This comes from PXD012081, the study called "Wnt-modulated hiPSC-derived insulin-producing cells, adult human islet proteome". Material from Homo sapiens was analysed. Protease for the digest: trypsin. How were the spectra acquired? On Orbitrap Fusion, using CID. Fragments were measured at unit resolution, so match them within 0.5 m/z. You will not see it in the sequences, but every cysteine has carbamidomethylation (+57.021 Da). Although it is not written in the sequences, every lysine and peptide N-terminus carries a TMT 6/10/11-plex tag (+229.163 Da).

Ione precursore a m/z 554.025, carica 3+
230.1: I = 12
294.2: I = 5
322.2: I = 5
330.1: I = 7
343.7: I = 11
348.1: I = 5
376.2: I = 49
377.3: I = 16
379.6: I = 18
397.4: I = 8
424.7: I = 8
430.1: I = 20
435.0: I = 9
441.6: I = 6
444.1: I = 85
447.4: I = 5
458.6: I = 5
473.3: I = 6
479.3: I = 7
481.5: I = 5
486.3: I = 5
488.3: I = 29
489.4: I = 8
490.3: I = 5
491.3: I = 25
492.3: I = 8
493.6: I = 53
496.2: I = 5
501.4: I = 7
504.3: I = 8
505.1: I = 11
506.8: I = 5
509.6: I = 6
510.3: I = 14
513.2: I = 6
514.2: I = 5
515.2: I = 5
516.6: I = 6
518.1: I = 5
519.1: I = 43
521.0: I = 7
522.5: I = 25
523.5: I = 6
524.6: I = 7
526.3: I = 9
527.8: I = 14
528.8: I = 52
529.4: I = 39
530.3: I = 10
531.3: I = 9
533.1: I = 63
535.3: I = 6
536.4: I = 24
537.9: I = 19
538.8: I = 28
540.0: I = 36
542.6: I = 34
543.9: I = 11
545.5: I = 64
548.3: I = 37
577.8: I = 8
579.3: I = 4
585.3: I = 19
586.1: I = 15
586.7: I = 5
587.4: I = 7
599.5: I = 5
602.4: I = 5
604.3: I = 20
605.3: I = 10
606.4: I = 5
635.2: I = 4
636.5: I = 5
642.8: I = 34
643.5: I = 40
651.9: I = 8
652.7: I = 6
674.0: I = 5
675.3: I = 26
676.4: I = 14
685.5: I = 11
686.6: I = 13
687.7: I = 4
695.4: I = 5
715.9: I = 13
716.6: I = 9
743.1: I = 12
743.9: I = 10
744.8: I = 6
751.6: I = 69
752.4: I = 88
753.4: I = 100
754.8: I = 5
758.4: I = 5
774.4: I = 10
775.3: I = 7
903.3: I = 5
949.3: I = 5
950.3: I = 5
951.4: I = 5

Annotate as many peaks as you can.
376.2 = y1 +K, 491.3 = y2 +D, 604.3 = y3 +L, 675.3 = y4 +A, 774.4 = y5 +V, 686.6 = b2 +KV, 343.7 = b2²⁺, 444.1 = b4²⁺ +AE, 493.6 = b5²⁺ +V, 528.8 = b6²⁺ +A, 585.3 = b7²⁺ +L, 642.8 = b8²⁺ +D, 473.3 = y2-H2O, 548.3 = p-H2O³⁺, 377.3 = y1 13C, 492.3 = y2 13C, 605.3 = y3 13C, 676.4 = y4 13C, 687.7 = b2 13C

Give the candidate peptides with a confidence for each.
KVAEVALDK
Estimated confidence: 99%
Not ruled out: none close

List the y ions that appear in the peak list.
y1, y2, y3, y4 and y5.

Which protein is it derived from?
Thialysine N-epsilon-acetyltransferase (SAT2, Q96F10), residues 112 to 120.